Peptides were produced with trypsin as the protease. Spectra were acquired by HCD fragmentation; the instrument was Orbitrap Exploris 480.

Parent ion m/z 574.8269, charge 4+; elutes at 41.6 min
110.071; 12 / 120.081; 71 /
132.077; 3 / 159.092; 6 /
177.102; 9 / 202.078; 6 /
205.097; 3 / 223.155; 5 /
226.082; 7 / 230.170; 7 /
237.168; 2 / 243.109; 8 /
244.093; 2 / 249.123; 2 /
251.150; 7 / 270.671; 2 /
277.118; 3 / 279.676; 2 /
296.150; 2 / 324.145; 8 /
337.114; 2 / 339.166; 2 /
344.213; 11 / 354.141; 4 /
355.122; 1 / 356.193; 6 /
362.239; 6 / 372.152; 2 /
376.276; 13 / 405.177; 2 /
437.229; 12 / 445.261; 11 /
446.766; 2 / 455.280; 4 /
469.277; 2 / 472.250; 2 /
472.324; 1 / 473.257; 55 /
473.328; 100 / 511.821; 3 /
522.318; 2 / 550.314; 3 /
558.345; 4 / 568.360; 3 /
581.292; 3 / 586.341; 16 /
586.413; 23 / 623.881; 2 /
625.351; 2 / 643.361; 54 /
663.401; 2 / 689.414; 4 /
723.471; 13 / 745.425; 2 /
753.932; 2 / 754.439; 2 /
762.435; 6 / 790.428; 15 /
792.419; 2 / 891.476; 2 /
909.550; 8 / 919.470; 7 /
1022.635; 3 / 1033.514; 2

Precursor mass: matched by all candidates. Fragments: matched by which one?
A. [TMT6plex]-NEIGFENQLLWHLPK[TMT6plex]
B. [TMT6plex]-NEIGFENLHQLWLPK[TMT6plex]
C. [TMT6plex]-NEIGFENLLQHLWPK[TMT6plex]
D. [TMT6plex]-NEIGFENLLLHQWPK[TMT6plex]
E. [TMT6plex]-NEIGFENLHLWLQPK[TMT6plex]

A, namely [TMT6plex]-NEIGFENQLLWHLPK[TMT6plex]. b and y ions with a match: 20 for A, 13 for B, 14 for C, 12 for D and 12 for E.

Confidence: 99%
Fragment ions:
  376.276 y1
  473.328 y2
  237.168 y2²⁺
  586.413 y3
  723.471 y4
  362.239 y4²⁺
  909.550 y5
  455.280 y5²⁺
  1022.635 y6
  511.821 y6²⁺
  568.360 y7²⁺
  689.414 y9²⁺
  753.932 y10²⁺
  344.213 b1
  473.257 b2
  586.341 b3
  643.361 b4
  790.428 b5
  919.470 b6
  1033.514 b7
  446.766 y5-NH3²⁺
  623.881 y8-NH3²⁺
  745.425 y10-NH3²⁺
  625.351 b4-H2O
  445.261 a2
  558.345 a3
  762.435 a5
  891.476 a6
  177.102 int(GF-CO)
  205.097 int(GF)
  223.155 int(HL-CO)
  226.082 int(EN-H2O)
  243.109 int(NQ)
  244.093 int(EN)
  249.123 int(FE-CO)
  251.150 int(HL)
  277.118 int(FE)
  296.150 int(WH-CO)
  324.145 int(WH)
  354.141 int(ENQ-H2O)
  356.193 int(NQL)
  372.152 int(ENQ)
  437.229 int(LWH)
  469.277 int(NQLL)
  550.314 int(LLWH)
  110.071 immonium H
  120.081 immonium F
  159.092 immonium W
  230.170 cleaved tag
  754.439 y10²⁺+i